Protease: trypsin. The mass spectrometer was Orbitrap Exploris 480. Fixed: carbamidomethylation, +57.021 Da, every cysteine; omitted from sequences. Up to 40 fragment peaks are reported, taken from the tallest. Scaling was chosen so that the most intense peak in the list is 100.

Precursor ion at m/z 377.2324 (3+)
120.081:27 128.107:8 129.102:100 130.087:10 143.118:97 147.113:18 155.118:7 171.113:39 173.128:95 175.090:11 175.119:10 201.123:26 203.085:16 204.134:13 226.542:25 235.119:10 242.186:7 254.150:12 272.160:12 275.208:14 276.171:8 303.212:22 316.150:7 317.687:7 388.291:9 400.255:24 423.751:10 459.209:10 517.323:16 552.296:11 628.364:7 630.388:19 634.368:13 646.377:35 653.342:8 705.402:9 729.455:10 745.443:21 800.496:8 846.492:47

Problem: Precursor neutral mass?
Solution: By the relation M = (m/z − 1.00728) × 3, M is 1128.675 Da.

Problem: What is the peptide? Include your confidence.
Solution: IGITVEELKK [99%]

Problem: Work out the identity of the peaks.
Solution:
* 129.102 = y1-H2O
* 130.087 = y1-NH3
* 143.118 = a2
* 147.113 = y1
* 171.113 = b2
* 254.150 = internal-GIT-H2O
* 272.160 = internal-GIT
* 275.208 = y2
* 388.291 = y3
* 423.751 = y7++
* 459.209 = internal-TVEE
* 628.364 = y5-H2O
* 646.377 = y5
* 745.443 = y6
* 846.492 = y7

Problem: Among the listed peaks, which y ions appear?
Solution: y1, y2, y3, y5, y6 and y7.